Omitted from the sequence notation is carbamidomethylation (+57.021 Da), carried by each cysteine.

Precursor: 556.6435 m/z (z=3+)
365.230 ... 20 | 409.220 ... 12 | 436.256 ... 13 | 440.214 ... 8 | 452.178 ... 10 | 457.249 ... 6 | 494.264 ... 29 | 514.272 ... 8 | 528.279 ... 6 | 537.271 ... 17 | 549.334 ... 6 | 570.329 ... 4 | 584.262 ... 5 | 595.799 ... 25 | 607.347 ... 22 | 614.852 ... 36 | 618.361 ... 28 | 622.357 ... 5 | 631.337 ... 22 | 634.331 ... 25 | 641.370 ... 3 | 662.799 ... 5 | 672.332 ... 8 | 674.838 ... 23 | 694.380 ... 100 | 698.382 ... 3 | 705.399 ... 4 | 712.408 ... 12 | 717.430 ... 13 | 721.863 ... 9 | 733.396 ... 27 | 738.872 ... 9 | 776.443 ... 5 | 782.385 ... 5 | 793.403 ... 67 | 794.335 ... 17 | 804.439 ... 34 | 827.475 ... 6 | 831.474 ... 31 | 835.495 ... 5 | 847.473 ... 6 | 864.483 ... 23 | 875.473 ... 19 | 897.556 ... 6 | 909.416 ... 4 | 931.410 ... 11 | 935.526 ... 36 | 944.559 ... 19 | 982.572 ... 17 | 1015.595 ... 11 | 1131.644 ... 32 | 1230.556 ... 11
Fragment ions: int(PPVAA) 436.256; b3 440.214; int(YPPV) 457.249; y4 494.264; b4 537.271; y5 607.347; y12++ 614.852; b5 634.331; y6 694.380; a6 705.399; b6 733.396; a7 776.443; b7 804.439; y8-NH3 847.473; y8 864.483; b8 875.473; y9 935.526; y11 1131.644
Call: LYYPPVAAVSISYPK
Certainty: near certain, 99%
Modifications: none | Calculated mass: 1666.8970 Da | Error: +7.0 ppm | Bond coverage: 9 of 14 | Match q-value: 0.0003 | Order not fixed by the main ion series: L1-Y3, S12-K15

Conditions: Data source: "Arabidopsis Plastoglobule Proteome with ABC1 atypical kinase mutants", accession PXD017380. The sample was prepared from Arabidopsis thaliana. The sample: strain: Col-0; time: 2.5 weeks growth; medium: soil, 16 hour photoperiod. Proteins were proteolysed with trypsin. What were the spectra measured on? Q Exactive.